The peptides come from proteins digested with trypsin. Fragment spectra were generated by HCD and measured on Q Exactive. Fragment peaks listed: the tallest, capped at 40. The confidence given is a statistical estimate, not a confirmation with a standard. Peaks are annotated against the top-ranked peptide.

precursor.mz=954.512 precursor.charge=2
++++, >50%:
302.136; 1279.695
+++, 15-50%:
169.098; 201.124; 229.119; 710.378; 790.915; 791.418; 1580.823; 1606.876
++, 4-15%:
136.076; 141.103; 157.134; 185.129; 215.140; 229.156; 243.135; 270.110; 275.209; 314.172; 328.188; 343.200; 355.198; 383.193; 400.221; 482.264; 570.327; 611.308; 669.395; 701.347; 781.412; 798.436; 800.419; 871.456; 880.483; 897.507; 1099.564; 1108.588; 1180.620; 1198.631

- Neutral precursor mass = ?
  The m/z less the proton mass (1.00728), all multiplied by 2, is 1907.009 Da.

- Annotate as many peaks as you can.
  302.14 y3
229.12 b2
1580.82 y16
201.12 a2
1606.88 b16
791.42 y16(2+)+i
790.92 y16(2+)
169.10 int(PA)
710.38 b7
871.46 y9
343.20 int(DKV)
400.22 int(VGDK)
611.31 int(PGDIVE)
482.26 b5
383.19 y4-H2O
328.19 b3
701.35 y7
270.11 int(PGD)
1099.56 y11
1180.62 y12-H2O
800.42 y8
1108.59 b11
141.10 int(PA-CO)
1198.63 y12

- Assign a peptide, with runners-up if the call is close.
  DIVPGDIVEVAVGDKVPAD
Confidence: 0.90

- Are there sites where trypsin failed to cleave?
  It contains 1, located after K15.